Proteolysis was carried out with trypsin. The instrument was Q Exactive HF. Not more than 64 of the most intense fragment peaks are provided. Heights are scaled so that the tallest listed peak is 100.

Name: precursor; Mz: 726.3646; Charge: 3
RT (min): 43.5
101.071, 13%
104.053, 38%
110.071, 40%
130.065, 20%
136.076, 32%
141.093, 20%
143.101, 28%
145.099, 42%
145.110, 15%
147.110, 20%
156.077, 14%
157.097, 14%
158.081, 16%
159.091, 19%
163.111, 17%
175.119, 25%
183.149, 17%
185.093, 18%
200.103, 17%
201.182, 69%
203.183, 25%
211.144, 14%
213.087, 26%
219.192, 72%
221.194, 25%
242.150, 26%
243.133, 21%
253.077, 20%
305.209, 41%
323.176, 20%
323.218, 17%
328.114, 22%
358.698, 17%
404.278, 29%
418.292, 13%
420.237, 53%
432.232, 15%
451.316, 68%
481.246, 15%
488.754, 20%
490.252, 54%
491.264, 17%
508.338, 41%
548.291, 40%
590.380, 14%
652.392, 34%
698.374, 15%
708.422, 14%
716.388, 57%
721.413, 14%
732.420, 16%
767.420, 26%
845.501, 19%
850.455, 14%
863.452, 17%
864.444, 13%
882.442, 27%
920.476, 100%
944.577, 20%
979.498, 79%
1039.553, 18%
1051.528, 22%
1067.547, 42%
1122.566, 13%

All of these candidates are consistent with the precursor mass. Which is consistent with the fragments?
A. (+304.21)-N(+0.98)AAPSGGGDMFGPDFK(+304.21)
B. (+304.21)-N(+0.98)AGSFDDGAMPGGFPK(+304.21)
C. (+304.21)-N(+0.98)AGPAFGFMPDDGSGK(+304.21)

Option C: (+304.21)-N(+0.98)AGPAFGFMPDDGSGK(+304.21).

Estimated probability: 99%
Peak annotations:
y1 451.32
y2 508.34
y4 652.39
y5 767.42
y6 882.44
y7 979.50
y7^2 490.25
b1 420.24
b3 548.29
b5 716.39
b6 863.45
b7 920.48
b8 1067.55
y6-18 864.44
y7-18^2 481.25
b5-18 698.37
a8 1039.55
internal PD-28 185.09
internal PD 213.09
internal PDD 328.11
immonium M 104.05
cleaved tag 305.21